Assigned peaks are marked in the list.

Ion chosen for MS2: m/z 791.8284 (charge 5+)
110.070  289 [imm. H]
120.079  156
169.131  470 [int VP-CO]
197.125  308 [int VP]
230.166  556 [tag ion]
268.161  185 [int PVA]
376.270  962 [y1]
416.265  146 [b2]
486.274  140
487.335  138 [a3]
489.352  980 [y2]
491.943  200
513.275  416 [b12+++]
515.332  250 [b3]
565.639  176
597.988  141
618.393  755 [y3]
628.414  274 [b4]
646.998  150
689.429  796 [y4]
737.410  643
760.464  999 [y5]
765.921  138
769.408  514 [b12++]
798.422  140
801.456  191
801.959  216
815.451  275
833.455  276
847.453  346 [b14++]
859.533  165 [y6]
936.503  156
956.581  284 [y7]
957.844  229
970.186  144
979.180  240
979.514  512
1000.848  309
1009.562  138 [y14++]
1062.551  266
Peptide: [+229.1629]-SVVLM[+15.9949]SHLGRPDGVPM[+15.9949]PDK[+229.1629]YSLEPVAAELK[+229.1629] - 90%
Monoisotopic mass: 3954.1567 Da; Precursor mass error: -12.9 ppm; Explained intensity: 66%; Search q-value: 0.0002; Protein match: Phosphoglycerate kinase 1 (Pgk1, P09411); Location: 57-86; Protein's organism: Mus musculus

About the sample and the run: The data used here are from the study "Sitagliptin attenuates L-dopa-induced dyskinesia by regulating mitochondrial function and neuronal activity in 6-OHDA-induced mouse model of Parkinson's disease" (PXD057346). Origin (species): Mus musculus. Sample details: run type: fraction series; material: striatum; mixed conditions: vehicle + L-dopa and sitagliptin + L-dopa; fraction: fraction 11. Digest: trypsin. The measurements used Orbitrap Exploris 240 as the mass spectrometer and HCD for fragmentation.